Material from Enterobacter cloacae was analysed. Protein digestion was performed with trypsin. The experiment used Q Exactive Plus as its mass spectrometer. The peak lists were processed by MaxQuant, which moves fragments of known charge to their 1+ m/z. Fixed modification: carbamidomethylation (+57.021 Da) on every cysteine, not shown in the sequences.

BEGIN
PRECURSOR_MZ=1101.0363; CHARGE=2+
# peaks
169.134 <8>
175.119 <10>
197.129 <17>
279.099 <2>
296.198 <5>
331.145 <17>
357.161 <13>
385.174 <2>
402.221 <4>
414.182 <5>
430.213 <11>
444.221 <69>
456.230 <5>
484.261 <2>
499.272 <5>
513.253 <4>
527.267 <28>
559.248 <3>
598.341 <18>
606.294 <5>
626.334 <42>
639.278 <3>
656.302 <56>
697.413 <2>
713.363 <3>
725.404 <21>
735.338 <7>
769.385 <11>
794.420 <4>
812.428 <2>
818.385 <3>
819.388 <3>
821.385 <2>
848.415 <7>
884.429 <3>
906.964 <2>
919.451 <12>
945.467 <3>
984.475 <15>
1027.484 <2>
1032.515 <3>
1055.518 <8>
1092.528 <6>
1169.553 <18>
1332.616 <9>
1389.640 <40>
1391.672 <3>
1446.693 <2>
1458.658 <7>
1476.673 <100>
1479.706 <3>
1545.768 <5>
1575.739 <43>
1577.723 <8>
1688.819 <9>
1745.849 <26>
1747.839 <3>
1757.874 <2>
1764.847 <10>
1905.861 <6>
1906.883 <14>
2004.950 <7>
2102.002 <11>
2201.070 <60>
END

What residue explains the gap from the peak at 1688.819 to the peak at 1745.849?
The distance between the peaks is 57.030, which fits the residue mass of glycine (G), 57.021.

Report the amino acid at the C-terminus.
Arginine [R].

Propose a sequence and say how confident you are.
VPVCGLVSGYNATNLPDGPDR (0.99)

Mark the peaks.
175.119 y1, 444.221 y4, 559.248 y5, 656.302 y6, 769.385 y7, 984.475 y9, 1055.518 y10, 1169.553 y11, 1332.616 y12, 1389.640 y13, 1476.673 y14, 1575.739 y15, 1688.819 y16, 1745.849 y17, 1905.861 y18, 2004.950 y19, 2102.002 y20, 197.129 b2, 296.198 b3, 456.230 b4, 513.253 b5, 626.334 b6, 725.404 b7, 812.428 b8, 1032.515 b10, 1545.768 b15, 1757.874 b17, 639.278 y6-NH3, 1458.658 y14-H2O, 794.420 b8-H2O, 169.134 a2, 598.341 a6, 697.413 a7, 1092.528 p-NH3 2+, 2201.070 p, 331.145 int. CGL, 357.161 int. PVC, 414.182 int. PVCG, 430.213 int. VCGL, 527.267 int. PVCGL

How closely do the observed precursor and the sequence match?
Error -0.1 ppm vs. calculated m/z 1101.0364.

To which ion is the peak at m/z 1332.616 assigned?
What appears at m/z 1332.616 is y12, namely the last 12 residues (YNATNLPDGPDR), charge 1+.